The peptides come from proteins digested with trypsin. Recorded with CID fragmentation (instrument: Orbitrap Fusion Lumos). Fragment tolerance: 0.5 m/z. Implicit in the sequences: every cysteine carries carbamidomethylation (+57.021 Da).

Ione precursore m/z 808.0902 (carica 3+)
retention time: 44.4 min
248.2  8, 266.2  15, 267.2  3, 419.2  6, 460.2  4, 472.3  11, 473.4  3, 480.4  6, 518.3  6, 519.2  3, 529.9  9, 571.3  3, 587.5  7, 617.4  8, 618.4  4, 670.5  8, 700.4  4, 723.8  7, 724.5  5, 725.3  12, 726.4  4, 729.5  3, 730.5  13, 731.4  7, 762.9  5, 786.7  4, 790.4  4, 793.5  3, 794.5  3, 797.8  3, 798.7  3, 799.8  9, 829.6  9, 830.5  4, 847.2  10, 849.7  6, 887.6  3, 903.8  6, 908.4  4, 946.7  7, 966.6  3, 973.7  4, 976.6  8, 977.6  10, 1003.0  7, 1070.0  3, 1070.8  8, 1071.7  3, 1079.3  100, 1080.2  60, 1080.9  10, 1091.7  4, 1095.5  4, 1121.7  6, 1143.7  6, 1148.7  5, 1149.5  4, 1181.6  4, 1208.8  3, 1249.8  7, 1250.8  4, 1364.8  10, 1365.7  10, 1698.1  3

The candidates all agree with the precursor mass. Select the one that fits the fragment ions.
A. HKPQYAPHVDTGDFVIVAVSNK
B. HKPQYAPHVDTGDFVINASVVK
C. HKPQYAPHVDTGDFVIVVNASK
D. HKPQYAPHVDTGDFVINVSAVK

Choice C (HKPQYAPHVDTGDFVIVVNASK). Looking at matched b and y ions, we get 22 for A, 21 for B, 24 for C and 21 for D.

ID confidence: confident
Annotated peaks: 248.2: b2-H2O | 266.2: b2 | 419.2: y4 | 518.3: y5 | 529.9: b9^2+ | 587.5: b10^2+ | 617.4: y6 | 618.4: y6 13C | 725.3: b6 | 726.4: b6 13C | 730.5: y7 | 731.4: y7 13C | 829.6: y8 | 830.5: y8 13C | 847.2: b15^2+ | 849.7: y16^2+ | 966.6: y18^2+ | 976.6: y9 | 1079.3: y20^2+ | 1091.7: y10 | 1148.7: y11 | 1149.5: y11 13C | 1249.8: y12 | 1250.8: y12 13C | 1364.8: y13 | 1365.7: y13 13C